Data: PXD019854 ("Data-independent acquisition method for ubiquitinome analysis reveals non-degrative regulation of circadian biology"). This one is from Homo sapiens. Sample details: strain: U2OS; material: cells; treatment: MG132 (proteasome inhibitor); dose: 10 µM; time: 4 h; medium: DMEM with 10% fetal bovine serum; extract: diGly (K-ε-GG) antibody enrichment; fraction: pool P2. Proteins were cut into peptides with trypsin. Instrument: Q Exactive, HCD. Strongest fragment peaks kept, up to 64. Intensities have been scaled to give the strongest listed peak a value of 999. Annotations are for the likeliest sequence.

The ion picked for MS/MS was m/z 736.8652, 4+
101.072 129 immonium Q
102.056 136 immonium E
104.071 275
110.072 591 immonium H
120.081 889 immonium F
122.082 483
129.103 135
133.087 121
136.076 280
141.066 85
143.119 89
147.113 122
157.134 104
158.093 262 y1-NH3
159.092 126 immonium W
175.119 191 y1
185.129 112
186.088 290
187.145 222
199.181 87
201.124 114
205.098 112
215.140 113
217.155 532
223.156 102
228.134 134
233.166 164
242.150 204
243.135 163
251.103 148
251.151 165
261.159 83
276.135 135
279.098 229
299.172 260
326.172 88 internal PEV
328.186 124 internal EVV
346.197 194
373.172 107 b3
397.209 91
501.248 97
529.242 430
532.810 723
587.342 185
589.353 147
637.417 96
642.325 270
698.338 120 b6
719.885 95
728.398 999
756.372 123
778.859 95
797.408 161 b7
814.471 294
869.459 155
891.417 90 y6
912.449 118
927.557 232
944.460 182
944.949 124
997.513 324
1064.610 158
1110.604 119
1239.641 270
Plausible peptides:
1. DKEPEVVFIGDSLVQLM[+15.9949]HQC[+57.0215]EIWR 90%
PTMs: oxidation on M17 and carbamidomethylation on C20
Chemical formula: C130H202N34O40S2
Precursor error: +2.0 ppm
Matched intensity: 22%
Bonds covered: 5 of 23
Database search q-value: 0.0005
Taxon: Homo sapiens
Order not shown by the fragments: D1-E3, P4-V6, F8-H18, Q19-W23